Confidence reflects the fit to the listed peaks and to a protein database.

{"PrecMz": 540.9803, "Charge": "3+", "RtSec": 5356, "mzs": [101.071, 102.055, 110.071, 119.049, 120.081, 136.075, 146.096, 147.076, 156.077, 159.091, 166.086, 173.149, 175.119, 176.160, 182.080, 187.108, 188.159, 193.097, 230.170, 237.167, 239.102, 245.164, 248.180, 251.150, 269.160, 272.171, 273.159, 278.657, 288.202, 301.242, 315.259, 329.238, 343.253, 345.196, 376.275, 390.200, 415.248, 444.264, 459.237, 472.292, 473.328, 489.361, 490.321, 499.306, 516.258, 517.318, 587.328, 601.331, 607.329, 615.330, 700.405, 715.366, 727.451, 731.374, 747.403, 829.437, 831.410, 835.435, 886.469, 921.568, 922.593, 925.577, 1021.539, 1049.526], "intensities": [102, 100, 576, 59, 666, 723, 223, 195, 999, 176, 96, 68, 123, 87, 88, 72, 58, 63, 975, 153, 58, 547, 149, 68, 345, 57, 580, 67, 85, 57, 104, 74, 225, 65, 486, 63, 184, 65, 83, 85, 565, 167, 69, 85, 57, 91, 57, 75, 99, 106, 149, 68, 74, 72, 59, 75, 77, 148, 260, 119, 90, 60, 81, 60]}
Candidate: (+229.16)-LELDEGYVPK(+229.16)
Probability: 99%
PTMs: a TMT 6/10/11-plex tag on the N-terminus and a TMT 6/10/11-plex tag on K10 | Elemental formula: C69[13C]8H123N13[15N]2O22 | Monoisotopic mass: 1619.9176 Da | Precursor error: +0.9 ppm | From protein: Albumin (ALB, P35747) | Position in protein: 514-523 | Peptide ends: one end was not made by the enzyme
Peak labels:
102.055: immonium E
136.075: immonium Y
230.170: intact tag
237.167: y2++
315.259: a1
343.253: b1
376.275: y1
472.292: b2
473.328: y2
700.405: b4
886.469: b6
1021.539: a7
1049.526: b7

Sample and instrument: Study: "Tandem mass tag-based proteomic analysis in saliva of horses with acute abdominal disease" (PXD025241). The analysed material came from Equus caballus. The study asks how the salivary proteome of horses changes with acute abdominal disease, to find possible biomarkers. Saliva from diseased horses and healthy horses was labelled with TMT 6-plex and run in multiplexed sets, each containing a pooled internal standard. Experimental condition: material: saliva; mixed conditions: acute abdominal disease and healthy horses with pooled internal standard. Proteolysis: trypsin. Instrument: Q Exactive Plus.